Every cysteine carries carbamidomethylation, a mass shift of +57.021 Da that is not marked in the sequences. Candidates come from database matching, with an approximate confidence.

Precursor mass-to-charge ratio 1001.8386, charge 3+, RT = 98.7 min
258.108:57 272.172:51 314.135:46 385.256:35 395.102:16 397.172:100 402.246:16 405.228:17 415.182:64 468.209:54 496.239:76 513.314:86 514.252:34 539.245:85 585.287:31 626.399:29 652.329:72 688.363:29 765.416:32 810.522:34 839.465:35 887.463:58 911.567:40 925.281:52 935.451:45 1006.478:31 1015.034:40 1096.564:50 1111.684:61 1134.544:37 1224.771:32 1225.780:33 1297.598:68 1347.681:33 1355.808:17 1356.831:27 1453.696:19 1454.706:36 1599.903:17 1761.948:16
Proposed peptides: {"[-17.0265]-QAVGEALLVQVTSEAAGVYQAAEQMAMVR": "fairly confident, 90%"}
Modified residues: cyclisation to pyroglutamate on the N-terminus; Chemical formula: C129H211N35O43S2; Monoisotopic mass: 3002.4841 Da; Share of listed intensity explained: 30%; Bond coverage: 10 of 28; Taxon: Cupriavidus necator; Neutral mass: 3002.494 Da; Order not fixed by the main ion series: Q1-E5, V9-A16, G17-V18, A22-A26, M27-R29
Fragment assignments:
  258.108 internal GEA
  405.228 y3+
  468.209 b5+
  539.245 b6+
  652.329 b7+
  765.416 b8+
  935.451 y8+
  1006.478 y9+
  1134.544 y10+
  1297.598 y11+
  1453.696 y13+

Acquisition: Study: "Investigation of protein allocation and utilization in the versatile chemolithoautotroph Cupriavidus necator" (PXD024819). The sample under study is from Cupriavidus necator H16. Experimental condition: strain: H16 (DSM 428); genome: GCA_000009285.2; material: whole cells; setting: chemostat steady state; medium: minimal medium, ammonium limitation (fructose carbon source); dilution rate: 0.25 per hour. The protease used was trypsin. Run on Q Exactive HF, fragmented with HCD.